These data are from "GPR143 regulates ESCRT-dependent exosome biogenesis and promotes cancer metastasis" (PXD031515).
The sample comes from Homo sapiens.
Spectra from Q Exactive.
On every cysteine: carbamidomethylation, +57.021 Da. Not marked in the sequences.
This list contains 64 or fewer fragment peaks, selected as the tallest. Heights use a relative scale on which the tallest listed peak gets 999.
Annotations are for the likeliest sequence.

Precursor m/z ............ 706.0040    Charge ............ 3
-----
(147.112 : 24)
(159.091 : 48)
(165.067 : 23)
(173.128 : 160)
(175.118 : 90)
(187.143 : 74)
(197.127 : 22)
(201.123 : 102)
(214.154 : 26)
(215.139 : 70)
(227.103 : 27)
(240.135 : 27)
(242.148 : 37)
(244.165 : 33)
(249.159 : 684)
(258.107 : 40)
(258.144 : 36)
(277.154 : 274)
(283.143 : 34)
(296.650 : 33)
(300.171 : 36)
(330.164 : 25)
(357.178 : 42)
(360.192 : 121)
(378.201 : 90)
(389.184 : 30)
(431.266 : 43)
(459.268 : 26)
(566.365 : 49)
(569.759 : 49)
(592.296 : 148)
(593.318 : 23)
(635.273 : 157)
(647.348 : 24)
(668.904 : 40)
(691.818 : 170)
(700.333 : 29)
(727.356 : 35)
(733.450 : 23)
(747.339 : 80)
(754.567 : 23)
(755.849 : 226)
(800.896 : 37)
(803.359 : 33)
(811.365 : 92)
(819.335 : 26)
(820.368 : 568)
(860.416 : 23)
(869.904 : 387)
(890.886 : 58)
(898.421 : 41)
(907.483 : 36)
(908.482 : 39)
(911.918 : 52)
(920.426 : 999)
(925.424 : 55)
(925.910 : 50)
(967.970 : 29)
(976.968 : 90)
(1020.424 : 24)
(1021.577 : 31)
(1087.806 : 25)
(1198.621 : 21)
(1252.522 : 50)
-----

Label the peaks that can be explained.
y1 +R: 175.118
y4 +TCR: 592.296
y4++: 296.650
y9++: 569.759
y10++ +M: 635.273
y11++ +I: 691.818
y12++ +Q: 755.849
y13++ +E: 820.368
y14++ +V: 869.904
y15++ +T: 920.426
y16++ +L: 976.968
b2 +YL: 277.154
b3 +T: 378.201
y8-NH3: 1020.424
y10-NH3: 1252.522
y12-NH3++: 747.339
y13-H2O++: 811.365
y15-NH3++: 911.918
y16-H2O++: 967.970
b3-H2O: 360.192
a2: 249.159
precursor-NH3+++: 700.333
internal TV-CO: 173.128
internal LT-CO: 187.143
internal LT-H2O: 197.127
internal TV: 201.123
internal QI-CO: 214.154
internal LT: 215.139
internal QI: 242.148
internal EQ: 258.107
internal TVE: 330.164
internal VEQ: 357.178

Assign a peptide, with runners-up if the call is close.
YLTVEQIMTCVADTCRR
Probability: 0.99
Could also be: none

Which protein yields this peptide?
Schlafen family member 11 (SLFN11, Q7Z7L1), residues 782 to 798.